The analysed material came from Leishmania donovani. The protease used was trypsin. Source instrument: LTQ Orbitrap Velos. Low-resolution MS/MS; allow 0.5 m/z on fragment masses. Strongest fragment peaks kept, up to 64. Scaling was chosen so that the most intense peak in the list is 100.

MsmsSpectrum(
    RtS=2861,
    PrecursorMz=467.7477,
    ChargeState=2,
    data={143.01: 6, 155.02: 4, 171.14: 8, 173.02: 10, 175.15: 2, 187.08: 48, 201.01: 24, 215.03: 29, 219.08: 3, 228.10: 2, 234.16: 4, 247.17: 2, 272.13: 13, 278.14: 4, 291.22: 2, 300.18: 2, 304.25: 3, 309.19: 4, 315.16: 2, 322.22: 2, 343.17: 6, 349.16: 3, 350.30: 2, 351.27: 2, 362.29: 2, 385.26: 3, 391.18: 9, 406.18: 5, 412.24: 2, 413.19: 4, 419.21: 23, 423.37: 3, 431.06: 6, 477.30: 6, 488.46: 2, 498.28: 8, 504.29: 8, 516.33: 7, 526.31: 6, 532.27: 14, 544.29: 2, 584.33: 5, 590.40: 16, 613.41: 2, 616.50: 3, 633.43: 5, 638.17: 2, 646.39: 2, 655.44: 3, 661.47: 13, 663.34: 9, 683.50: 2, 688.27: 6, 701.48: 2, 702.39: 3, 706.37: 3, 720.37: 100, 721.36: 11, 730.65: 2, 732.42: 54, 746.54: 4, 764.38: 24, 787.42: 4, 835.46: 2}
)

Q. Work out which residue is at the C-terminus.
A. Arginine (R).

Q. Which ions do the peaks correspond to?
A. [(175.15, "y1 +R"), (304.25, "y2 +E"), (391.18, "y3 +S"), (504.29, "y4 +L"), (633.43, "y5 +E"), (720.37, "y6 +S"), (215.03, "b2 +TI"), (544.29, "b5 +SEL"), (702.39, "y6-H2O"), (413.19, "b4-H2O"), (526.31, "b5-H2O"), (187.08, "a2"), (516.33, "a5"), (721.36, "y6 isotope")]

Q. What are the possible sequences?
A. TISELSER
Probability correct: 99%

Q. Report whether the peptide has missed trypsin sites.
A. None present.

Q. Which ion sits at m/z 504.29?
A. Ion: y4. m/z: 504.29. Corresponds to the last 4 residues (LSER), charge 1+.

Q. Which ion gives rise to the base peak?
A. m/z 720.37 is y6: the last 6 residues (SELSER), charge 1+.

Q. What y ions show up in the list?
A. y1, y2, y3, y4, y5 and y6.